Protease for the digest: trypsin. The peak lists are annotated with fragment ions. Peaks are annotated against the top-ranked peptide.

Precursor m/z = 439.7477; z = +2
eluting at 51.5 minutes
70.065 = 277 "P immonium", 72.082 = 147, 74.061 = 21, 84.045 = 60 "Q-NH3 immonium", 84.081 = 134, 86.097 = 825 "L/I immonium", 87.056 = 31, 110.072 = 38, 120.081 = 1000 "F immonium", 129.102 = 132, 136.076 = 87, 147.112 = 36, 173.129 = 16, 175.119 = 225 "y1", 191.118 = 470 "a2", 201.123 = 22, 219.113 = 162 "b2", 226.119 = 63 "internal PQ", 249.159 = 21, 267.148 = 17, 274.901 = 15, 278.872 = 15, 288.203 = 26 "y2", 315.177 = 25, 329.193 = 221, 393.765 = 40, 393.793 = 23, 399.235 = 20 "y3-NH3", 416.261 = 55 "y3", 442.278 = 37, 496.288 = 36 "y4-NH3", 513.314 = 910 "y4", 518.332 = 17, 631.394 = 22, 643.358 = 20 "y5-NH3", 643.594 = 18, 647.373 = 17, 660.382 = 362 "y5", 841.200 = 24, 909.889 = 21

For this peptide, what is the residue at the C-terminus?
R, arginine.

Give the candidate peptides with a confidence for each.
AFFPQLR
Confidence in the match: firm, 99%
Another precursor seems to contribute: LYKIENLLPGR [z=3] - y3 at 329.193; y4 at 442.278; b4 at 518.332; b5 at 647.373